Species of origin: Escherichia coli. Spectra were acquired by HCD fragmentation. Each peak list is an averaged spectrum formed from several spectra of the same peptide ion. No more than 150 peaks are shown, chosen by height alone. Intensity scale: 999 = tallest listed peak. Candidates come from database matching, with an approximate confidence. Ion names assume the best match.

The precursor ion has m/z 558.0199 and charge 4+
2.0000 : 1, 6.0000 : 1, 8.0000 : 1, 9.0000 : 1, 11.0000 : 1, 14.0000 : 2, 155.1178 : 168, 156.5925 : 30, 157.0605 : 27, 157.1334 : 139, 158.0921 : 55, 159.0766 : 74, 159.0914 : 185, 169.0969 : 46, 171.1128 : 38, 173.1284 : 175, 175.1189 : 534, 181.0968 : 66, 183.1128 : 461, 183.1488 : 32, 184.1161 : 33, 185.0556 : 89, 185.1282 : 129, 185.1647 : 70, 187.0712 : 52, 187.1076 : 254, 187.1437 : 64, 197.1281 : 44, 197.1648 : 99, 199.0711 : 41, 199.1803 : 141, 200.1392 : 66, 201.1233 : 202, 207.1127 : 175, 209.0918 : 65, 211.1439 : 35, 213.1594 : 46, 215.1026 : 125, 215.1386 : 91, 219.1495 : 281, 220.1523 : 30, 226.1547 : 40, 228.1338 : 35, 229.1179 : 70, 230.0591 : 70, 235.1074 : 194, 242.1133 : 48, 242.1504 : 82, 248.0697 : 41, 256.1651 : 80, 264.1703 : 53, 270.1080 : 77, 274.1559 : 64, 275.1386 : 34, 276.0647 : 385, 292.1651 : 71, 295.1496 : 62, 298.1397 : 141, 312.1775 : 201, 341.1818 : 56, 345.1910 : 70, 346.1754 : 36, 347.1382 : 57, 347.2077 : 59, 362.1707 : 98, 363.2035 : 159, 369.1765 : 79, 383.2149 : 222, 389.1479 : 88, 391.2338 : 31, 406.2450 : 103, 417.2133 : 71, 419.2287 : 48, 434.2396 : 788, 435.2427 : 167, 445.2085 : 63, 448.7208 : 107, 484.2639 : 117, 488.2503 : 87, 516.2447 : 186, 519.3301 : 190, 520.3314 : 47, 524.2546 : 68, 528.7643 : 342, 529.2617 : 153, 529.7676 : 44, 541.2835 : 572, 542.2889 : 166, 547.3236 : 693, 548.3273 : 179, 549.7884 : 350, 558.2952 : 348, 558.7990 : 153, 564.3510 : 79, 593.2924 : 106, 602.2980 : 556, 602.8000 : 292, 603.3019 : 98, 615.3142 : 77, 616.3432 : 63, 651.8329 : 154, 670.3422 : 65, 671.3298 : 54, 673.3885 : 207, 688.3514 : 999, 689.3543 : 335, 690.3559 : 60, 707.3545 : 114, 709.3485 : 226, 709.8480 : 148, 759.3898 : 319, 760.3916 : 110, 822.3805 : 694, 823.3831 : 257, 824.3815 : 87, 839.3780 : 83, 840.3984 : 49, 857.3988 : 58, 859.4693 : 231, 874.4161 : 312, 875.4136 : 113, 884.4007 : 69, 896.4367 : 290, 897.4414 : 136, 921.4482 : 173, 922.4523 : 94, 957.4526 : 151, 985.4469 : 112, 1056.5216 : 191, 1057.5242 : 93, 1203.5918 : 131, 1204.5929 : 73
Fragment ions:
688.3514 → y6
434.2396 → b4
822.3805 → b7
547.3236 → b5
541.2835 → y5
175.1189 → y1
276.0647 → C(cam)D internal
689.3543 → y6 isotope
759.3898 → y7
874.4161 → y8
823.3831 → b7 isotope
187.1076 → DV-CO internal
383.2149 → y3
312.1775 → y2
235.1074 → YA internal
519.3301 → a5
548.3273 → b5 isotope
207.1127 → YA-CO internal
921.4482 → b8
435.2427 → b4 isotope
542.2889 → y5 isotope
363.2035 → b3
157.1334 → AL-CO internal
185.1282 → AL internal
215.1026 → DV internal
484.2639 → y4
707.3545 → b6
875.4136 → y8 isotope
760.3916 → y7 isotope
406.2450 → a4
362.1707 → DVF internal
922.4523 → b8 isotope
389.1479 → LC(cam)D internal
824.3815 → b7 2nd isotope
256.1651 → AAL internal
159.0766 → GT internal
292.1651 → b2
417.2133 → b4-NH3
345.1910 → b3-H2O
524.2546 → y5-NH3
181.0968 → y5+++
670.3422 → y6-H2O
295.1496 → y2-NH3
690.3559 → y6 2nd isotope
158.0921 → y1-NH3
671.3298 → y6-NH3
264.1703 → a2
187.0712 → DA internal
419.2287 → YAAL internal
520.3314 → a5 isotope
248.0697 → C(cam)D-CO internal
346.1754 → b3-NH3
275.1386 → b2-NH3
156.5925 → y2++
Candidate peptides: {"KYAALC(cam)DVFVM(cam)DAFGTAHR": "confident, 99%"}
Modifications: carbamidomethylation on C6 and carbamidomethylation on M11 | Elemental formula: C99H149N27O28S2 | Theoretical neutral mass: 2228.0507 Da | Share of listed intensity explained: 54% | Protein match: Phosphoglycerate kinase (pgk, P0A799) | Residues: 128-146